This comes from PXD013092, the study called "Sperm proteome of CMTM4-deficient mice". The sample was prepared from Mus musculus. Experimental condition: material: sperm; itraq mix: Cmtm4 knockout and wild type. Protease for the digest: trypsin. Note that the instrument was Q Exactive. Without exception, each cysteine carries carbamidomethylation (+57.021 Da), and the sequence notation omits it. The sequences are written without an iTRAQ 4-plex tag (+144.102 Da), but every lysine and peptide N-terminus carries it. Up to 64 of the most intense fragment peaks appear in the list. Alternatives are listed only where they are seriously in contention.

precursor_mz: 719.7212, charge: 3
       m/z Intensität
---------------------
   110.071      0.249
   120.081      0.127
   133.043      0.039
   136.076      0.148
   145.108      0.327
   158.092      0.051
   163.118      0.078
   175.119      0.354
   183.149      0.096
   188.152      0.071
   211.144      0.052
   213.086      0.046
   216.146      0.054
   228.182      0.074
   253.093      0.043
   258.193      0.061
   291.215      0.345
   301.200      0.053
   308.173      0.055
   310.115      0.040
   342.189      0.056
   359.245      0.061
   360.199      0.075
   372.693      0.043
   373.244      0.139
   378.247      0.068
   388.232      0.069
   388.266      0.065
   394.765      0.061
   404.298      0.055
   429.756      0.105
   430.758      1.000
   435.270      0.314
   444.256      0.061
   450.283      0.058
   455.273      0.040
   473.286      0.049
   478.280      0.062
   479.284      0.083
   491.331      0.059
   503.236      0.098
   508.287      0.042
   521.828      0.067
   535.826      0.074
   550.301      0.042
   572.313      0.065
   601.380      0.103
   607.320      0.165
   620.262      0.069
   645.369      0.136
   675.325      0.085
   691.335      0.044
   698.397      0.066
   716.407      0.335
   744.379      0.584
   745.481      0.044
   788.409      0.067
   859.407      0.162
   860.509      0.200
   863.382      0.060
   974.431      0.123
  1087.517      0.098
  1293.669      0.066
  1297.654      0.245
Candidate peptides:
  AGSLKDPLLDDHGDFIR (confidence 99%)
Elemental formula: C90[13C]6H153N25[15N]2O29; Calculated mass: 2156.1470 Da; Mass error: -2.4 ppm; Share of listed intensity explained: 65%; Backbone bonds with an ion: 14 of 16; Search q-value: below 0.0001; Species: Mus musculus; Precursor neutral mass: 2156.142 Da
Peak labels: 430.76 [b(6)++] | 744.38 [y(6)] | 175.12 [y(1)] | 145.11 [cleaved tag] | 435.27 [y(3)] | 110.07 [imm. H] | 1297.65 [y(11)] | 860.51 [b(6)] | 607.32 [y(5)] | 859.41 [y(7)] | 373.24 [b(5)++] | 120.08 [imm. F] | 974.43 [y(8)] | 1087.52 [y(9)] | 183.15 [int PL-CO] | 479.28 [b(7)++] | 360.20 [b(3)] | 535.83 [b(8)++] | 188.15 [a(1)] | 388.23 [int KD] | 698.40 [b(11)-H2O++] | 342.19 [b(3)-H2O] | 216.15 [b(1)] | 211.14 [int PL] | 158.09 [y(1)-NH3] | 473.29 [b(4)] | 213.09 [int DP] | 745.48 [b(5)] | 372.69 [y(6)++] | 253.09 [int DH] | 550.30 [y(4)] | 310.12 [int DHG] | 455.27 [b(4)-H2O]